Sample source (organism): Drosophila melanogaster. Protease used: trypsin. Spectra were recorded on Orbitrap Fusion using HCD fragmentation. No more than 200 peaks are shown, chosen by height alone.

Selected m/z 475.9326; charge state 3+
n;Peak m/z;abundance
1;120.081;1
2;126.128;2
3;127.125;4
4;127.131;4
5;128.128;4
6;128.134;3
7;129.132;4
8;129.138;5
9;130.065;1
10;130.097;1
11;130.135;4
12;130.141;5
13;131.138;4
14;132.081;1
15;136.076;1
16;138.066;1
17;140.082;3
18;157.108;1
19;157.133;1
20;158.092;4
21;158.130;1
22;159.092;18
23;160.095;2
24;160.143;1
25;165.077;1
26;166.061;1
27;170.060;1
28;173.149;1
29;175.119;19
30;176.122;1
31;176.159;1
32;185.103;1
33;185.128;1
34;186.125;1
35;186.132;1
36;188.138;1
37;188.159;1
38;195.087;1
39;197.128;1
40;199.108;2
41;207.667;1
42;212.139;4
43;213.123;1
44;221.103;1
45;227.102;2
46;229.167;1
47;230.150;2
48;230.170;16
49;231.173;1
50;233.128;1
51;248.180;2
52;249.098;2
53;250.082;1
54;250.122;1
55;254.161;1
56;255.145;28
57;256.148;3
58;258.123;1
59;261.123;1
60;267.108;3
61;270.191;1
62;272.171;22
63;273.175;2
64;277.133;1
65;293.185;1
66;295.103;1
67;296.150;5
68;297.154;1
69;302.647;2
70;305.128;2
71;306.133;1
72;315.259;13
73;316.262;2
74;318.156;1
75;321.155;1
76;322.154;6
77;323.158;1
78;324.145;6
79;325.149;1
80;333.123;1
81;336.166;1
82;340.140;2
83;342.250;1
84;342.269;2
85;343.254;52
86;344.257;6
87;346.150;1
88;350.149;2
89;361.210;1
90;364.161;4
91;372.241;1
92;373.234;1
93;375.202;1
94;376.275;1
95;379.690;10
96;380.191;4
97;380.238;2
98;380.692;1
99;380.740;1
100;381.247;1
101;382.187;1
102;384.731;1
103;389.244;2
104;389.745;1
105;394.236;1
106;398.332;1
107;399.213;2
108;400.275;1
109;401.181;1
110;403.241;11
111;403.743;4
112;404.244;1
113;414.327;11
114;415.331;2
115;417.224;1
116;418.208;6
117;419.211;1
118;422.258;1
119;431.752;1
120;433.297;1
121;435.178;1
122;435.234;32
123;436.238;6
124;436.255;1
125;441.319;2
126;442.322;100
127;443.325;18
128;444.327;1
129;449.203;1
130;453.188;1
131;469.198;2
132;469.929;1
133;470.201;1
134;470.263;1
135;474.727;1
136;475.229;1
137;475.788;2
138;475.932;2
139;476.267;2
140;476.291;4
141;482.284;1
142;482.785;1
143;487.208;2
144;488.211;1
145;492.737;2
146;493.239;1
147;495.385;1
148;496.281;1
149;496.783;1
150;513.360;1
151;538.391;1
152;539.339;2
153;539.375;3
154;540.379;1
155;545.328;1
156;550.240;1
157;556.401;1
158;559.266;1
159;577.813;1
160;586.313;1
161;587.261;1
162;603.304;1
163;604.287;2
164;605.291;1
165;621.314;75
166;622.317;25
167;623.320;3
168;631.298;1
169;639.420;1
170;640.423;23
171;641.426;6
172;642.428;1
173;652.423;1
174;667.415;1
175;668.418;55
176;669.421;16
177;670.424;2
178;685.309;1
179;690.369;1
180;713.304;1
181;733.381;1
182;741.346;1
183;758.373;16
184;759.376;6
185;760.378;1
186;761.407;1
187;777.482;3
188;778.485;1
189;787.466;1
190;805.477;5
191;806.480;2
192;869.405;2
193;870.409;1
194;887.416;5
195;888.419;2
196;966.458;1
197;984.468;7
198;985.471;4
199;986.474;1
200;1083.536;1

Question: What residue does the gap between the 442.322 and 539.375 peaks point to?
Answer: The difference is 97.053, which corresponds to proline (P), residue mass 97.053.

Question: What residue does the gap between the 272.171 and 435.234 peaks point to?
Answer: The residue mass of tyrosine (Y) is 163.063, which matches the gap of 163.063.

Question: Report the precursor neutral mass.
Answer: 1424.776 Da; that is (m/z − 1.00728) times 3.

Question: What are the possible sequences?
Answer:
1. [+229.1629]-LVPEHWYPR, probability 0.99

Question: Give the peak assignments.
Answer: reporter ion 126.13, reporter ion 127.13, reporter ion 127.13, reporter ion 128.13, reporter ion 128.13, reporter ion 129.13, reporter ion 129.14, reporter ion 130.14, reporter ion 130.14, reporter ion 131.14, Y immonium 136.08, y1-H2O 157.11, y1-NH3 158.09, W immonium 159.09, W immonium isotope 160.10, y1 175.12, y1 isotope 176.12, internal VP 197.13, internal PE-CO 199.11, internal PE 227.10, intact tag 230.17, intact tag isotope 231.17, internal YP-CO 233.13, internal EH-H2O 249.10, y2-H2O 254.16, y2-NH3 255.15, y2-NH3 isotope 256.15, internal YP 261.12, internal EH 267.11, y2 272.17, y2 isotope 273.18, internal HW-CO 296.15, internal HW-CO isotope 297.15, y4-NH3++ 302.65, a1 315.26, a1 isotope 316.26, internal WY-CO 322.15, internal WY-CO isotope 323.16, internal HW 324.15, internal HW isotope 325.15, b1 343.25, b1 isotope 344.26, internal PEH-H2O 346.15, internal WY 350.15, internal PEH 364.16, y5++ 379.69, y5++ isotope 380.19, y5++ 2nd isotope 380.69, b5-H2O++ 394.24, b5++ 403.24, b5++ isotope 403.74, b5++ 2nd isotope 404.24, a2 414.33, a2 isotope 415.33, y3-H2O 417.22, y3-NH3 418.21, y3-NH3 isotope 419.21, internal EHW-H2O 435.18, y3 435.23, y3 isotope 436.24, b2 442.32, b2 isotope 443.33, b2 2nd isotope 444.33, internal EHW 453.19, prec-H2O+++ 469.93, prec-H2O+++ isotope 470.26, prec+++ 475.93, prec+++ isotope 476.27, internal HWY 487.21, internal HWY isotope 488.21, y7++ 492.74, y7++ isotope 493.24, b6++ 496.28, b6++ isotope 496.78, b3 539.38, b3 isotope 540.38, internal PEHW 550.24, b7++ 577.81, y4-H2O 603.30, y4-NH3 604.29, y4-NH3 isotope 605.29, y4 621.31, y4 isotope 622.32, y4 2nd isotope 623.32, a4 640.42, a4 isotope 641.43, a4 2nd isotope 642.43, b4 668.42, b4 isotope 669.42, b4 2nd isotope 670.42, internal PEHWY 713.30, y5-NH3 741.35, y5 758.37, y5 isotope 759.38, y5 2nd isotope 760.38, a5 777.48, a5 isotope 778.49, b5-H2O 787.47, b5 805.48, b5 isotope 806.48, y6-H2O 869.41, y6-H2O isotope 870.41, y6 887.42, y6 isotope 888.42, y7-H2O 966.46, y7 984.47, y7 isotope 985.47, y7 2nd isotope 986.47, y8 1083.54

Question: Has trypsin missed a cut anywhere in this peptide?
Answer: No.

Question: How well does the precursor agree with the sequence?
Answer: The deviation from the calculated m/z of 475.9329 is -0.6 ppm.